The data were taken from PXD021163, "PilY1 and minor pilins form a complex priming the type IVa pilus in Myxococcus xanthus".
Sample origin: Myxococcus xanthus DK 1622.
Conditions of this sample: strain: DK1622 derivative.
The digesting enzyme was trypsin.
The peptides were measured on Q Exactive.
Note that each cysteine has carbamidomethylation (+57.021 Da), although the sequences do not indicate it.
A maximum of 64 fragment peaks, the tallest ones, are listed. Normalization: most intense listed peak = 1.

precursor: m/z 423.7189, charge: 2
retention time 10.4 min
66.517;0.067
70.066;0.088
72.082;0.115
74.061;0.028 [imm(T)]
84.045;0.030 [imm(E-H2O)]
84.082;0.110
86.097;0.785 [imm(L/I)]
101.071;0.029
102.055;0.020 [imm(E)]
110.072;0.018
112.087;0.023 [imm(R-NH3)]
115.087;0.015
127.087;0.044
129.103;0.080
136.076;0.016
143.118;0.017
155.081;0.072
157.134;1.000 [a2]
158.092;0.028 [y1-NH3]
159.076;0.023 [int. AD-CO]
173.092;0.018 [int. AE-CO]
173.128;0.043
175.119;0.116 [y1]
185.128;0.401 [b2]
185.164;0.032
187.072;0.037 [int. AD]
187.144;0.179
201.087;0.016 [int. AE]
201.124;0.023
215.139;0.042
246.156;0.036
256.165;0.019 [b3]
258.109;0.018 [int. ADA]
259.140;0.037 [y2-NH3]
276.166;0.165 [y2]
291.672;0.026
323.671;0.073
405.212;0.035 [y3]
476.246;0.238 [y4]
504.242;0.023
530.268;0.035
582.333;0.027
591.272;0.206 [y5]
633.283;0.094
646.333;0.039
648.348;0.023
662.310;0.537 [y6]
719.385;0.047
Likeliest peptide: ALADAETR, high, 99%
Mods: none; Formula: C34H59N11O14; Monoisotopic mass: 845.4243 Da; Explained intensity: 73%; Backbone bonds with an ion: 6 of 7; Protein's organism: Myxococcus xanthus; Order not shown by the fragments: A1-L2